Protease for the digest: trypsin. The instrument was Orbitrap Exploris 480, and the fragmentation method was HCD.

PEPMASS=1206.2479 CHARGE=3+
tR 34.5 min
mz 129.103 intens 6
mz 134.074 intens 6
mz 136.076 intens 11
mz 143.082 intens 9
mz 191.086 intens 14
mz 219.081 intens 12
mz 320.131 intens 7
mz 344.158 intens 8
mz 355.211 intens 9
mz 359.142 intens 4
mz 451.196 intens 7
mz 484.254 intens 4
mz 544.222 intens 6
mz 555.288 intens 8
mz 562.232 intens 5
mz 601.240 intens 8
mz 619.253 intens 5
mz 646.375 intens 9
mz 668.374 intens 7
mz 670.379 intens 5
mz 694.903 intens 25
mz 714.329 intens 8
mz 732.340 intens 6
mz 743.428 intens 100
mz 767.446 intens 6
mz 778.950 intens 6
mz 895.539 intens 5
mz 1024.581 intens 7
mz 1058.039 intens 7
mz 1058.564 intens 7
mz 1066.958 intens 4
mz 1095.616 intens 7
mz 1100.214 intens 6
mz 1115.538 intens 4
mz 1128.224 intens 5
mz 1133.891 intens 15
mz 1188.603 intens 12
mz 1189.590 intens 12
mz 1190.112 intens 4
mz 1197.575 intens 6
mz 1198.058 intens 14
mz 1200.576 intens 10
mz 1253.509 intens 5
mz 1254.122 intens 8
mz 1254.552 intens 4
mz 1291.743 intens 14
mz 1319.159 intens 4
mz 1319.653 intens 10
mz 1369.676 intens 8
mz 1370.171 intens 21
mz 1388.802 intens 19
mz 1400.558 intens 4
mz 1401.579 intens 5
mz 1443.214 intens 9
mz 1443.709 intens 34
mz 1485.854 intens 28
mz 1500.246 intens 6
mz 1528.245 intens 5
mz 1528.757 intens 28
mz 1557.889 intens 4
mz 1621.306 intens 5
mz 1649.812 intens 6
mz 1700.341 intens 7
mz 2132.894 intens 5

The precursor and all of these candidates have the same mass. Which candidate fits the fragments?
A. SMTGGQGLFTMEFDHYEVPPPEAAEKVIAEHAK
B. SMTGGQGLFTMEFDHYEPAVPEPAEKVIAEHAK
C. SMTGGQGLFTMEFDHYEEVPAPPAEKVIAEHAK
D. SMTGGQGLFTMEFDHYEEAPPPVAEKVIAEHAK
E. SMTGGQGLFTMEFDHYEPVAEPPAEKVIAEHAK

D.

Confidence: 99%
Ions assigned: y1-H2O = 129.103; immonium Y = 136.076; a2 = 191.086; b2 = 219.081; b3 = 320.131; int. TGGQ = 344.158; y3 = 355.211; b4-H2O = 359.142; y4 = 484.254; b6-H2O = 544.222; y5 = 555.288; b6 = 562.232; b7-H2O = 601.240; b7 = 619.253; y12++ = 646.375; y6 = 668.374; y13++ = 694.903; b8-H2O = 714.329; b8 = 732.340; y14++ = 743.428; y7 = 767.446; y15++ = 778.950; y8 = 895.539; y9 = 1024.581; y19++ = 1058.039; y10 = 1095.616; prec-NH3+++ = 1200.576; y12 = 1291.743; y23++ = 1319.159; y23++ isotope = 1319.653; y24++ = 1369.676; y24++ isotope = 1370.171; y13 = 1388.802; y25++ = 1443.214; y14 = 1485.854; y27++ = 1528.245